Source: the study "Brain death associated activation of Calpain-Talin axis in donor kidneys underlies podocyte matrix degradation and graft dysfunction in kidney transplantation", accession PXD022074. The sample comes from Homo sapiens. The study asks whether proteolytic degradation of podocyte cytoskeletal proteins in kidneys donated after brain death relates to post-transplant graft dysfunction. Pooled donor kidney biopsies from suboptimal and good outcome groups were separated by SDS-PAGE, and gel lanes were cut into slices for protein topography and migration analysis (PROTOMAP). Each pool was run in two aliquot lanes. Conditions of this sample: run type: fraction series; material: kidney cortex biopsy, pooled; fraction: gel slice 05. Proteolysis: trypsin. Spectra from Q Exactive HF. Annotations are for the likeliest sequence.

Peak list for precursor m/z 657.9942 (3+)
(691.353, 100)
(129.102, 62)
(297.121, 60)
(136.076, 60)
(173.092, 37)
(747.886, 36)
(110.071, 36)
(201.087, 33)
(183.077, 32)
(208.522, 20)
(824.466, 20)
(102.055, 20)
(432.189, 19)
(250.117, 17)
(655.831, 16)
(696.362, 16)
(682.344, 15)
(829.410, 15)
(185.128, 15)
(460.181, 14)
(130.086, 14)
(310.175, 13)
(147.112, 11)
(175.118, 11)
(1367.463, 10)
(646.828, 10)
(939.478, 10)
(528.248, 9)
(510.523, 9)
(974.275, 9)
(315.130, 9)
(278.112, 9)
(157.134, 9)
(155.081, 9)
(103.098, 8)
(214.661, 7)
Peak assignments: 102.055 a1, 129.102 y1-H2O, 130.086 y1-NH3, 136.076 Imm-Y, 147.112 y1, 157.134 int IA-CO, 173.092 a2, 183.077 b2-H2O, 185.128 int IA, 201.087 b2, 250.117 int NY-CO, 278.112 int NY, 297.121 b3-H2O, 310.175 y2, 315.130 b3, 460.181 b4-H2O, 646.828 y10-H2O²⁺, 655.831 y10²⁺, 682.344 y11-H2O²⁺, 691.353 y11²⁺, 696.362 y5, 747.886 y12²⁺, 824.466 y6, 829.410 y13²⁺, 939.478 y7
Peptide call: EANYIAEELDKRTEYK
Match probability: 0.99
Formula: C86H134N22O31
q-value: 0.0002
Protein: Kinesin-like protein KIF13B (KIF13B, Q9NQT8)
Taxon: Homo sapiens
Neutral mass: 1970.961 Da
Residues the ladder does not order: E1-A2, E7-L9, R12-E14